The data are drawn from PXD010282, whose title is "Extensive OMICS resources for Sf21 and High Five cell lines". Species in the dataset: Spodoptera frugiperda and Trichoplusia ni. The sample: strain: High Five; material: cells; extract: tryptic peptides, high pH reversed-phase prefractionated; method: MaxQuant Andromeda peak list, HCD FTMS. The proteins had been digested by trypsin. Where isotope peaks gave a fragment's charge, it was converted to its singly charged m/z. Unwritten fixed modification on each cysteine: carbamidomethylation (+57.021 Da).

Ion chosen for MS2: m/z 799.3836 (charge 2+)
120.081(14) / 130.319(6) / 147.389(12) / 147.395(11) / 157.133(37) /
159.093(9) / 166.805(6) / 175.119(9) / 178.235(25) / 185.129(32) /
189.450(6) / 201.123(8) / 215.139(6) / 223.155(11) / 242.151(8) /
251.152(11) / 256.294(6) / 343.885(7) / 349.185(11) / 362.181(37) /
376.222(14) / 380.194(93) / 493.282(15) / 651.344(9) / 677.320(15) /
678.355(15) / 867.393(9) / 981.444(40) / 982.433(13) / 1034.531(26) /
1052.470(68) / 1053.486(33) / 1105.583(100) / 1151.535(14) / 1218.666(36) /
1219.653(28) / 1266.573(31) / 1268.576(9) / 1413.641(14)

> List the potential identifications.
AIFDVANW(kyn)NDVSSR
ID confidence: probable, 90%

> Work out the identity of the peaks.
120.081 = F immonium, 157.133 = a2, 159.093 = W immonium, 175.119 = y1, 185.129 = b2, 349.185 = y3, 677.320 = y6, 867.393 = y7, 981.444 = y8, 1052.470 = y9, 1151.535 = y10, 1266.573 = y11, 1413.641 = y12